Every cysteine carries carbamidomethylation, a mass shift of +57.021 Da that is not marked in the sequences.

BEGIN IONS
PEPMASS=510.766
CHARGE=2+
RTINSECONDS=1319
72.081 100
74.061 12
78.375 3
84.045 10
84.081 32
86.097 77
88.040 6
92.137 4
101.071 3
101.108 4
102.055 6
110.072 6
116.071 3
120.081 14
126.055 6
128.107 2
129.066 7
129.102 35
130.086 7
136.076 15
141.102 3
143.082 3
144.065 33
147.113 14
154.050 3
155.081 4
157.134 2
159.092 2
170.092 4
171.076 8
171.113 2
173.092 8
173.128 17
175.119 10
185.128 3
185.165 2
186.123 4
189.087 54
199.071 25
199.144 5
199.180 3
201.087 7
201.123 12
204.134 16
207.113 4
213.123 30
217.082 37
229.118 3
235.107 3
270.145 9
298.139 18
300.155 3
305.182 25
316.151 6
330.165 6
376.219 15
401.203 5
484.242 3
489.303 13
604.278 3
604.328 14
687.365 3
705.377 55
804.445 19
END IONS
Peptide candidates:
- DTVTDLATGK (prob. 99%)
Mods: none
Molecular formula: C42H73N11O18
Theoretical neutral mass: 1019.5135 Da
Backbone bonds with an ion: 8 of 9
From protein: Phosphoglucomutase (pgcA_2, C7G8F2)
Residues: 503-512
Observed mass: 1019.517 Da
Order taken from the database: D1-T2
Ion assignments: 72.081 V immonium, 74.061 T immonium, 84.081 K-NH3 immonium, 86.097 L/I immonium, 88.040 a(1), 101.108 K immonium, 129.102 y(1)-H2O, 130.086 y(1)-NH3, 147.113 y(1), 155.081 internal AT-H2O, 157.134 internal LA-CO, 173.092 internal AT, 173.128 internal TV-CO, 185.128 internal LA, 186.123 y(2)-H2O, 189.087 a(2), 199.071 b(2)-H2O, 201.123 internal TV, 204.134 y(2), 217.082 b(2), 229.118 internal DL, 298.139 b(3)-H2O, 300.155 internal DLA, 305.182 y(3), 316.151 b(3), 330.165 internal TDL, 376.219 y(4), 401.203 internal TDLA, 489.303 y(5), 604.328 y(6), 687.365 y(7)-H2O, 705.377 y(7), 804.445 y(8)

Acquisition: Organism of origin: Roseburia intestinalis L1-82. Sample details: strain: L1-82; genome: PRJNA30005; medium: YCFA with 0.5% glucose; time: mid-exponential phase. Proteins were cut into peptides with trypsin. How were the spectra acquired? On Q Exactive, using HCD.